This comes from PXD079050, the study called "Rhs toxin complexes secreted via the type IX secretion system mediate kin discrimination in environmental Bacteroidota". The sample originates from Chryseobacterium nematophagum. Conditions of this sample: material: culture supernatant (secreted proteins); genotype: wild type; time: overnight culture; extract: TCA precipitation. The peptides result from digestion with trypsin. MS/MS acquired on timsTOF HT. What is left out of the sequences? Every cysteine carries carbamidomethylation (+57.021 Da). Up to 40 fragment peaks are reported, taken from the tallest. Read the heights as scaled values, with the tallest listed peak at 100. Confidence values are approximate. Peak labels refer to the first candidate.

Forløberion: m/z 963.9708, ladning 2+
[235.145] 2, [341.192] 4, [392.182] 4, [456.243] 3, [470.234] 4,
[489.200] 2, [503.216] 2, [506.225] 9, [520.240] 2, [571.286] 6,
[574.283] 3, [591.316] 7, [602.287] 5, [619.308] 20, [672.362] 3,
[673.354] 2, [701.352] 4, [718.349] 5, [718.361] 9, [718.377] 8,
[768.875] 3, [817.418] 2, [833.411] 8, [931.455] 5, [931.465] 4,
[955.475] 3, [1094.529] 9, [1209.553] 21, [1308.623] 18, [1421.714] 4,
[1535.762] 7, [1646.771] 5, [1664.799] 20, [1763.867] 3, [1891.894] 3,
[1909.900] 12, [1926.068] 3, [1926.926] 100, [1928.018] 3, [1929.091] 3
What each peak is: 235.145 -> a2, 341.192 -> y3, 392.182 -> b3, 456.243 -> VENL internal, 470.234 -> y4, 489.200 -> b4-NH3, 506.225 -> b4, 571.286 -> y5, 591.316 -> a5, 602.287 -> b5-NH3, 619.308 -> b5, 701.352 -> b6-NH3, 718.349 -> y6, 718.377 -> b6, 817.418 -> y7, 833.411 -> b7, 931.465 -> y8, 1094.529 -> y9, 1209.553 -> y10, 1308.623 -> y11, 1421.714 -> y12, 1535.762 -> y13, 1646.771 -> y14-H2O, 1664.799 -> y14, 1763.867 -> y15, 1926.926 -> p
Rank 1: YVENLVDYNVFTEGHK
Reliability: 99%
Elemental formula: C88H127N21O28
Calculated mass: 1925.9159 Da
Precursor mass error: +5.8 ppm
Matched intensity: 84%
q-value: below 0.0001
Protein match: Diaminopimelate epimerase (dapF, A0A3M7LE80)
Order not fixed by the main ion series: G14-K16